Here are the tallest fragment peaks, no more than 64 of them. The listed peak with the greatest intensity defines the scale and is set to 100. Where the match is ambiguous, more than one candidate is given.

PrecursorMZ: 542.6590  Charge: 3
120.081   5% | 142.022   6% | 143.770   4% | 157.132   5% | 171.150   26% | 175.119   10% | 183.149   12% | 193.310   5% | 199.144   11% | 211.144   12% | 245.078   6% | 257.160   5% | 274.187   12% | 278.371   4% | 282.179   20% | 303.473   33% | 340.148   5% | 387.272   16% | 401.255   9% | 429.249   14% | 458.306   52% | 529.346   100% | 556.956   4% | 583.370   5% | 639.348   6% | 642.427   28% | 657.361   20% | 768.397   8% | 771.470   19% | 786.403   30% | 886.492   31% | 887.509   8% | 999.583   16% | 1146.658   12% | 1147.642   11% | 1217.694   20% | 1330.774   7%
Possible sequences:
  VVPLAFLDELAALVR, probability 99%
Formula: C77H128N18O20
Calculated mass: 1624.9552 Da
Precursor error: -0.0 ppm
Explained intensity: 76%
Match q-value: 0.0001
Protein match: LD34157p (Dmel\CG10184, Q9VCK6)
Taxon: Drosophila melanogaster
Marked peaks: y1 175.119; y2 274.187; y3 387.272; y4 458.306; y5 529.346; y6 642.427; y7 771.470; y8 886.492; y9 999.583; y10 1146.658; y11 1217.694; y12 1330.774; b2 199.144; y2-NH3 257.160; a2 171.150; int. PL-CO 183.149; int. PL 211.144; int. DE 245.078; int. PLA 282.179; int. PLAF 429.249; int. PLAFLD 657.361; imm F 120.081

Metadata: Species: Drosophila melanogaster. The study examines how synthetic foldamers that mimic double-stranded DNA affect the chromatin-bound proteome, with a focus on interference with the origin recognition complex. Drosophila cells were grown with 10 µM foldamer or without foldamer for 48 h, then separated into subcellular fractions for proteomic comparison. Sample details: material: cultured cells; medium: Schneider's Drosophila medium; time: 48 h. The proteins underwent trypsin digestion. The mass spectrometer used was Q Exactive HF, with HCD as the fragmentation method.